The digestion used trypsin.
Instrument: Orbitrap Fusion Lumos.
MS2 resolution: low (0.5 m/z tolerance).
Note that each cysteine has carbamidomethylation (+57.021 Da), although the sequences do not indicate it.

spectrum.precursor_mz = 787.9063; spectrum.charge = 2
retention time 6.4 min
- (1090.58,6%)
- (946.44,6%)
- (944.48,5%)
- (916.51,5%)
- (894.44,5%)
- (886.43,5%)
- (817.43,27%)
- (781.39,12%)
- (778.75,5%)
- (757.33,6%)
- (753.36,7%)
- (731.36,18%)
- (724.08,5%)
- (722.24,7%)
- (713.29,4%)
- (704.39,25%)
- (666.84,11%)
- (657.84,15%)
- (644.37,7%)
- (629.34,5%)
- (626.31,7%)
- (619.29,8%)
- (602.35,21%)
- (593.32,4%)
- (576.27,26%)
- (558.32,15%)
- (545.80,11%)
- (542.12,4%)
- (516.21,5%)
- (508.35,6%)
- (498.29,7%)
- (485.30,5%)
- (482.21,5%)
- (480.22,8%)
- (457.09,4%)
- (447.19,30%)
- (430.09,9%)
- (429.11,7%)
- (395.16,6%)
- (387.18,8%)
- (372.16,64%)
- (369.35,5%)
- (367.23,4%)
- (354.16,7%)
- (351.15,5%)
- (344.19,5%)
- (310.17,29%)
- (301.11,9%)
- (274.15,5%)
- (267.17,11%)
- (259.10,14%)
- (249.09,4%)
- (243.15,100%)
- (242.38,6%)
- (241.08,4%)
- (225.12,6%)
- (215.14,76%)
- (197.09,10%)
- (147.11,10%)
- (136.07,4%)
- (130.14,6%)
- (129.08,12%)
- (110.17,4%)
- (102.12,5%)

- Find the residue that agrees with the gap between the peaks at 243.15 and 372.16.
  The interval measures 129.01 and matches glutamate (E), residue mass 129.04.

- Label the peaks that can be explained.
  147.11 (y1+) | 310.17 (y2+) | 447.19 (y3+) | 576.27 (y4+) | 704.39 (y5+) | 817.43 (y6+) | 946.44 (y7+) | 1090.58 (y9+) | 545.80 (y9++) | 602.35 (y10++) | 666.84 (y11++) | 731.36 (y12++) | 243.15 (b2+) | 372.16 (b3+) | 485.30 (b4+) | 629.34 (b6+) | 129.08 (y1-H2O+) | 558.32 (y4-H2O+) | 657.84 (y11-H2O++) | 225.12 (b2-H2O+) | 354.16 (b3-H2O+) | 215.14 (a2+) | 344.19 (a3+) | 110.17 (immonium H) | 136.07 (immonium Y)

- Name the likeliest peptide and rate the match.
  IEELGSELKEHYK [99%]

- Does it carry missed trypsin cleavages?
  Uncut after K9; total 1.

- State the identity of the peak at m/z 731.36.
  Ion y12++ is the peak at m/z 731.36: the last 12 residues (EELGSELKEHYK), charge 2+.

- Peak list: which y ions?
  y1, y2, y3, y4, y5, y6, y7, y9, y10, y11 and y12.